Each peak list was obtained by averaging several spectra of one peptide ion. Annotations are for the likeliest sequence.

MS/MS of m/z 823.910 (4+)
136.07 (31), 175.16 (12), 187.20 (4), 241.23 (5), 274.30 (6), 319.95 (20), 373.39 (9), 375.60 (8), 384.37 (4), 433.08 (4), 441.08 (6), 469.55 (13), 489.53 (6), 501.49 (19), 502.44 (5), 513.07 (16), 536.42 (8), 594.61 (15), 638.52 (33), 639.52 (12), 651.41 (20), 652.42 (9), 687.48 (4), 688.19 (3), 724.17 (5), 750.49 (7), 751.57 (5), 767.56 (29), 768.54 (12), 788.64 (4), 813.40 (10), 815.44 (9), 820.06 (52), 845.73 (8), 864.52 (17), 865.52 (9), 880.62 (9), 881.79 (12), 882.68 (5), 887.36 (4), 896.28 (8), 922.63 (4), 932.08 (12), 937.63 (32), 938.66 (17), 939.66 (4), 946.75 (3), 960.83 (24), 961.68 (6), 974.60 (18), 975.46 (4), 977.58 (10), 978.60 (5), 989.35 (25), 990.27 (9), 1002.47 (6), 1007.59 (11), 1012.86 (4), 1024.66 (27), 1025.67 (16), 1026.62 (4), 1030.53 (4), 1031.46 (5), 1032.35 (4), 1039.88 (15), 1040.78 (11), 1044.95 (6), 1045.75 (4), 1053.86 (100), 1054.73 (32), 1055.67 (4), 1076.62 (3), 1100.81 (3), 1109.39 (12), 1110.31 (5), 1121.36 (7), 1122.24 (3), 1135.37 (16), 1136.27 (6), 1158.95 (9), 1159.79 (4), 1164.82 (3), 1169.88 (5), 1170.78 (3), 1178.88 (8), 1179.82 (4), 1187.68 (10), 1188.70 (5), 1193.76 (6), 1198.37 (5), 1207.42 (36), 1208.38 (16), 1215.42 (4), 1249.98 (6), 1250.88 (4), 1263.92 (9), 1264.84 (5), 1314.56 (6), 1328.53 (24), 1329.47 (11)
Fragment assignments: y1 (175.16) | y2 (274.30) | y3 (373.39) | y3++ (187.20) | y4 (501.49) | y5 (638.52) | y5++ (319.95) | y6 (767.56) | y6++ (384.37) | y7 (880.62) | y8 (937.63) | y8++ (469.55) | y9 (1024.66) | y9++ (513.07) | y10 (1187.68) | y10++ (594.61) | y12++ (687.48) | y19++ (1109.39) | y20++ (1158.95) | y21++ (1215.42) | y23+++ (881.79) | b4 (536.42) | b5 (651.41) | b7 (864.52) | b8 (977.58) | b9 (1076.62) | b13++ (788.64) | b14++ (845.73) | b15++ (896.28) | b16++ (960.83) | b17++ (989.35) | b18++ (1053.86) | b19++ (1135.37) | b20++ (1178.88) | b21++ (1207.42) | b22++ (1263.92) | b23++ (1328.53) | b2-NH3 (241.23) | b26+++ or y9-NH3 (1007.59) | imm. Y (136.07) | y4 iso1 (502.44) | y5 iso1 (639.52) | b5 iso1 (652.42) | y6 iso1 (768.54) | b7 iso1 (865.52) | y8 iso1 (938.66) | b8 iso1 (978.60) | y9 iso1 (1025.67) | y10 iso1 (1188.70)
Top candidate: TRYDDVNLVTIRENTEGEYSGLEHQVVR - 0.99
Calculated mass: 3291.6120 Da
Intensity explained: 66%
Bonds covered: 20 of 27
Residues whose order the peaks leave open: T1-D4, V6-N7, T10-E13

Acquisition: The biological source of the sample is Zea mays. Frag. method: HCD. The fragment scans are low resolution (about ±0.5 m/z).